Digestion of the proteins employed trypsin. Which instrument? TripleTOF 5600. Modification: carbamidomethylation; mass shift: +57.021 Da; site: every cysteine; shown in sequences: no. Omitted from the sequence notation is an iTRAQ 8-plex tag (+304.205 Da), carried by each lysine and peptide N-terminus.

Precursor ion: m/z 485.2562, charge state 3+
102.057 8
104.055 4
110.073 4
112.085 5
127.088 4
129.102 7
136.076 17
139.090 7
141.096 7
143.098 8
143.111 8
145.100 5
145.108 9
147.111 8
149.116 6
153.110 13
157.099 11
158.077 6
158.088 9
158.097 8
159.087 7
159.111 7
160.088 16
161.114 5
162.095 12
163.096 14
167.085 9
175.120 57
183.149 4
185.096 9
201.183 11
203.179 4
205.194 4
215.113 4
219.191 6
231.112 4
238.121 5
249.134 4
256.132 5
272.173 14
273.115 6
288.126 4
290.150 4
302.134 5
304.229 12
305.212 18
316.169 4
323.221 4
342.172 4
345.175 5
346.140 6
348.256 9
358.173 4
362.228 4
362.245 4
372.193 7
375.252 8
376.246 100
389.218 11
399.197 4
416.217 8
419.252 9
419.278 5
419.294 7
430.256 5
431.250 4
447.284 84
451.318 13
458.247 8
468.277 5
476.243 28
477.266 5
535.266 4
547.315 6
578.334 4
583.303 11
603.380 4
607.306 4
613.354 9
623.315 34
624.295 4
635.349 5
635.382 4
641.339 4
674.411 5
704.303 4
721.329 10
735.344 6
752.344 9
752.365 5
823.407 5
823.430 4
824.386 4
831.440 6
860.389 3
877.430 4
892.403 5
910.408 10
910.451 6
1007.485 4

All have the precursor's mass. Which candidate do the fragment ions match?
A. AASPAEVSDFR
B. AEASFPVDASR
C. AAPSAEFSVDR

C (AAPSAEFSVDR).

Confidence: 99%
Assigned peaks: 376.246 b1, 447.284 b2, 175.120 y1, 623.315 y5, 476.243 y4, 305.212 intact tag, 389.218 y3, 613.354 b4-H2O, 348.256 a1, 458.247 y4-H2O, 419.294 a2, 372.193 y3-NH3, 273.115 y2-NH3, 735.344 y6-NH3, 831.440 b6, 256.132 int APS, 238.121 int APS-H2O, 752.365 y6, 302.134 int SVD, 823.407 y7, 892.403 y8-H2O, 290.150 y2, 1007.485 y9